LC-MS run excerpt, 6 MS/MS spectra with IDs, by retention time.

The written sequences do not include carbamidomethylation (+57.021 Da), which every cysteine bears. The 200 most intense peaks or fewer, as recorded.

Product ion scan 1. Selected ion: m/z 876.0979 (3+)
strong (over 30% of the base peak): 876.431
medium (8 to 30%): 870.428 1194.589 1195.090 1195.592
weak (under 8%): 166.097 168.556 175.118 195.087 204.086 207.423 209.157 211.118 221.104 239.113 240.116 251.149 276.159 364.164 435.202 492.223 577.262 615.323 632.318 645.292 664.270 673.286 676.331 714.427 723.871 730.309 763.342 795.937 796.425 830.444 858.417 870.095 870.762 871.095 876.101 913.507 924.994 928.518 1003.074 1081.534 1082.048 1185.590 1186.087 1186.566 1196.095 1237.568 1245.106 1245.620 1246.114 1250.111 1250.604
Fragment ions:
175.118: y1 +R
714.427: y6
795.937: y13^2
1081.534: y19^2
1194.589: y21^2 +PE
1245.106: y22^2 +T
239.113: b2 +HT
1185.590: y21-H2O^2
221.104: b2-H2O
645.292: b12-H2O^2
211.118: a2
870.095: p-H2O^3
876.101: p^3
240.116: b2 M+1
870.428: p-H2O^3 M+1
870.762: p-H2O^3 M+2
871.095: p-H2O^3 M+3
1186.087: y21-H2O^2 M+1
1195.090: y21^2 M+1
1195.592: y21^2 M+2
1196.095: y21^2 M+3
Candidates:
1. HTPEGQEAADRDEVYTIPNSLKR (prob. 0.90)

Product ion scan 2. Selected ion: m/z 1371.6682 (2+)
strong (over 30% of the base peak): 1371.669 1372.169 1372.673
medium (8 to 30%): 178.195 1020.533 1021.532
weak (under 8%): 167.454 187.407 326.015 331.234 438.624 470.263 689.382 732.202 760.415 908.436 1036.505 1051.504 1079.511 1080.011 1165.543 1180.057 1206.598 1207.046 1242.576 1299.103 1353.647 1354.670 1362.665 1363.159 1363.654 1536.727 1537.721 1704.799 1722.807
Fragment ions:
331.234: y3 +AIK
689.382: y7
760.415: y8 +A
1020.533: y10 +PY
1079.511: y20^2
908.436: b9
1036.505: b10 +Q
1165.543: b11 +E
1536.727: b15
1722.807: b16 +W
1704.799: b16-H2O
1362.665: p-H2O^2
1363.159: p-NH3^2
1371.669: p^2
1021.532: y10 M+1
1080.011: y20^2 M+1
1363.654: p-NH3^2 M+1
1372.169: p^2 M+1
1372.673: p^2 M+2
1537.721: b15 M+1
Candidates:
1. GVEVTVGHEQEEGGKWPYAGTAEAIK (prob. 0.90)

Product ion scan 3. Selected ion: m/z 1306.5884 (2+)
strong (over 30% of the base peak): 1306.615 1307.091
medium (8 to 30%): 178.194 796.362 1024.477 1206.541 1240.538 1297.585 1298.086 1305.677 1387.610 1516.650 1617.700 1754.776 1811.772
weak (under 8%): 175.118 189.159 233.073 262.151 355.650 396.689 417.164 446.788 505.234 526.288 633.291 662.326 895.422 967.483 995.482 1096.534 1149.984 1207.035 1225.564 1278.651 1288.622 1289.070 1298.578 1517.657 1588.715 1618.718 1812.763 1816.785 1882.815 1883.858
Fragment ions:
175.118: y1 +R
262.151: y2 +S
505.234: y4 +NE
633.291: y5 +Q
796.362: y6 +Y
895.422: y7 +V
1024.477: y8 +E
1240.538: y10 +TD
1387.610: y11 +F
1516.650: y12 +E
1617.700: y13 +T
1754.776: y14 +H
1811.772: y15 +G
1882.815: y16 +A
1149.984: y20^2
1206.541: y21^2 +L
995.482: b10
1096.534: b11 +T
1225.564: b12 +E
1588.715: b15 +FTD
1816.785: b17 +EV
526.288: b5-H2O
967.483: a10
1297.585: p-H2O^2
417.164: internal TEAD
1207.035: y21^2 M+1
1298.086: p-H2O^2 M+1
1298.578: p-H2O^2 M+2
1517.657: y12 M+1
1812.763: y15 M+1
Candidates:
1. SLLTEADAGHTEFTDEVYQNESR (prob. 0.99)

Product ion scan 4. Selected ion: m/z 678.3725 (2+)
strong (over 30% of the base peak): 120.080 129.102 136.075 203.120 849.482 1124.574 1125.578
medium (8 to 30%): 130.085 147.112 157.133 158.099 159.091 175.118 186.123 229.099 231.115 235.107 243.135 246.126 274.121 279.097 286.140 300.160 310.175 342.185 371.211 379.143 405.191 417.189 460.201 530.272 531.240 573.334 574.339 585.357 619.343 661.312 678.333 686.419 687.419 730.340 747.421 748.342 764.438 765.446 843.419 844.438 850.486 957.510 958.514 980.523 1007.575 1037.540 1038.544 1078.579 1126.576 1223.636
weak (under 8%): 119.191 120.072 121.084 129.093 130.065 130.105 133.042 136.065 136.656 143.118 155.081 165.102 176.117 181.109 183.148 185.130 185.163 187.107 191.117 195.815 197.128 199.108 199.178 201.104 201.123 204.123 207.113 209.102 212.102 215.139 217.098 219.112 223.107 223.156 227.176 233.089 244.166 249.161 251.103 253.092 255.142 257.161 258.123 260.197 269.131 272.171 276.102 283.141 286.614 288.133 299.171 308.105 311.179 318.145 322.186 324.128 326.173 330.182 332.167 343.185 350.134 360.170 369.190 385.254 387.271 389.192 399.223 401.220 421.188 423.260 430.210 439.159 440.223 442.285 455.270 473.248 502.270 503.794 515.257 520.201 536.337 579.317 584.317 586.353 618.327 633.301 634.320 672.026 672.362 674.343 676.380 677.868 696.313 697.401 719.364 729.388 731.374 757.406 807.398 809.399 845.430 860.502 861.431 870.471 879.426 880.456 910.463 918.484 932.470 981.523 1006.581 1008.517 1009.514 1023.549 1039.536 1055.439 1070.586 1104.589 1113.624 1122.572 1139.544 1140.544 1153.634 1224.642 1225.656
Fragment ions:
147.112: y1 +K
260.197: y2 +L
585.357: y5 +PLD
757.406: y7 +GD
844.438: y8 +S
957.510: y9 +L
1113.624: y11 +GV
243.135: b2 +IE
300.160: b3 +G
399.223: b4 +V
129.102: y1-H2O
130.085: y1-NH3
342.185: y6-NH3^2
215.139: a2
130.105: y1-H2O M+1
958.514: y9 M+1
Candidates:
1. IEGVLSGDPLDLK (prob. 0.90)
Likely interfering peptide: EPAHLMSLFGGKPMIIYK [z=3] - y2 310.175, y3 423.260, y6 764.438, b11 1140.544, y10 1153.634

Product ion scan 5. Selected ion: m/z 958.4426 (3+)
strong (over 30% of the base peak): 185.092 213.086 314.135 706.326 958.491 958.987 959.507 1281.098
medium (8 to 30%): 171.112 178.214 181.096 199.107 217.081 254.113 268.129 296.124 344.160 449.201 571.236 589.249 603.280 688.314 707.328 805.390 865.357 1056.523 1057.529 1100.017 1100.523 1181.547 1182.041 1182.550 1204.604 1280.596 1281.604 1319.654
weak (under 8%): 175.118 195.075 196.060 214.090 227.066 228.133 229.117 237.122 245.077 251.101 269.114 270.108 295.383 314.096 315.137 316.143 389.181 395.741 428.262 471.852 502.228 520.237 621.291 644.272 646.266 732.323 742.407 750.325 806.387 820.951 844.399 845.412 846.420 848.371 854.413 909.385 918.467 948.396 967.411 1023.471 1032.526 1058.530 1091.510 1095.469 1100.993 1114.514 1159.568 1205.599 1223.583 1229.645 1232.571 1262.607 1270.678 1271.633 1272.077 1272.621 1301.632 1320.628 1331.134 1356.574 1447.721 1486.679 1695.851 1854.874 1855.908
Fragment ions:
706.326: y6
805.390: y7 +V
918.467: y8 +L
1032.526: y9 +N
1204.604: y11 +TA
1319.654: y12 +D
1447.721: y13 +K
1695.851: y15 +TF
1056.523: y19^2
1100.017: y20^2 +S
1181.547: y21^2 +Y
1280.596: y23^2 +PT
1331.134: y24^2 +T
213.086: b2 +DP
314.135: b3 +T
229.117: y2-H2O
688.314: y6-H2O
1301.632: y12-H2O
1091.510: y20-NH3^2
1223.583: y22-NH3^2
1272.077: y23-NH3^2
195.075: b2-H2O
296.124: b3-H2O
185.092: a2
171.112: internal PT-CO
181.096: internal PT-H2O
199.107: internal PT
217.081: internal DT
227.066: internal ED-H2O
228.133: internal NL
245.077: internal ED
251.101: internal YS
449.201: internal PTYS
520.237: internal PTYSA
621.291: internal PTYSAT
214.090: b2 M+1
315.137: b3 M+1
707.328: y6 M+1
806.387: y7 M+1
1100.523: y20^2 M+1
1182.041: y21^2 M+1
1182.550: y21^2 M+2
1205.599: y11 M+1
1281.098: y23^2 M+1
1281.604: y23^2 M+2
Candidates:
1. DPTPTYSATEDTFKDTANLVKEDSEV (prob. 0.99)

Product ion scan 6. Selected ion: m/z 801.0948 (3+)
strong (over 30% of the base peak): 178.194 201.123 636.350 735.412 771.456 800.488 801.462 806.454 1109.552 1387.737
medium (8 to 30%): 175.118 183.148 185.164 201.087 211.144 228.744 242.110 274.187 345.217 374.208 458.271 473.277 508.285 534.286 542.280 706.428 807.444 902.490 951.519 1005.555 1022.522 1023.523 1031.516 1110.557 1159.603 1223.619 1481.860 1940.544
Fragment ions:
175.118: y1 +R
274.187: y2 +V
508.285: y4 +YA
636.350: y5 +Q
735.412: y6 +V
806.454: y7 +A
1022.522: y9 +SE
1109.552: y10 +S
201.123: a2
374.208: internal PLY
473.277: internal VPLY
1023.523: y9 M+1
1110.557: y10 M+1
Candidates:
1. EVPLYVNGPPIISSEAVQYAVR (prob. 0.90)

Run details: The origin of the sample is Homo sapiens. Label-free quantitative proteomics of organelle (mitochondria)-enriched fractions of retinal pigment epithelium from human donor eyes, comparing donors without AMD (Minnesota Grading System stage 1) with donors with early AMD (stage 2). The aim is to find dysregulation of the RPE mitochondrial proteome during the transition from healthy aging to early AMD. Sample details: material: retinal pigment epithelium, organelle-enriched fraction; clinical group: early AMD (Minnesota Grading System stage 2). The protease here was trypsin. What were the spectra measured on? Orbitrap Fusion Lumos.